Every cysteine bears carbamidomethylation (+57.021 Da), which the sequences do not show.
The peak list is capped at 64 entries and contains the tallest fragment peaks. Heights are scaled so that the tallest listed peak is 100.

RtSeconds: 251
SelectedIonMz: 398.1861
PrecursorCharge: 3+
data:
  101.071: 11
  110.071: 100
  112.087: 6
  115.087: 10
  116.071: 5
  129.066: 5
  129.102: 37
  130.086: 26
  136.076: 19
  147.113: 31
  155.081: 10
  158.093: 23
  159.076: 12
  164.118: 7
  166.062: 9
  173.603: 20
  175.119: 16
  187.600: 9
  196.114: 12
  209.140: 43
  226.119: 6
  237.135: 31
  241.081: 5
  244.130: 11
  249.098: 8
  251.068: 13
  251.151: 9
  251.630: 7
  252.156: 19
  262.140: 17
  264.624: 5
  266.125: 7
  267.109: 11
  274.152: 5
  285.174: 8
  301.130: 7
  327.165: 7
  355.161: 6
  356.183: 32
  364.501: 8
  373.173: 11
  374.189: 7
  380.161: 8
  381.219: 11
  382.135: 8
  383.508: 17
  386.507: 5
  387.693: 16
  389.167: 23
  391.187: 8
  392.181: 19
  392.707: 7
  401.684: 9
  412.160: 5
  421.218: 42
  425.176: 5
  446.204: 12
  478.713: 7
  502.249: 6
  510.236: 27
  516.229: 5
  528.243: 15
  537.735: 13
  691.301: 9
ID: HVHQYHEDK
Est. probability: 90%
Elemental formula: C52H73N17O16
Theoretical neutral mass: 1191.5421 Da
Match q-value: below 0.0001
Order taken from the database: H1-V2
Fragment ions: y1 at 147.113; y2 at 262.140; y3 at 391.187; y4 at 528.243; y4 2+ at 264.624; y5 at 691.301; y7 2+ at 478.713; b2 at 237.135; b3 at 374.189; b3 2+ at 187.600; b4 at 502.249; b4 2+ at 251.630; b6 2+ at 401.684; y1-H2O at 129.102; y1-NH3 at 130.086; y2-H2O at 244.130; y3-H2O at 373.173; y4-H2O at 510.236; b3-H2O at 356.183; a2 at 209.140; p-H2O 3+ at 392.181; internal-HE-H2O at 249.098; internal-HQ at 266.125; internal-HE at 267.109; internal-YH at 301.130; internal-HED at 382.135; imm(Q) at 101.071; imm(H) at 110.071; imm(Y) at 136.076

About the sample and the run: Species listed for the study: Homo sapiens and Mus musculus. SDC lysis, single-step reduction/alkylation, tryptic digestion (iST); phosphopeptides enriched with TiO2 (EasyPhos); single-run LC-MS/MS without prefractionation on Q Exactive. Conditions of this sample: material: pancreatic islets. Digestion was done with trypsin. The instrument in this experiment was Q Exactive; ions were fragmented by HCD.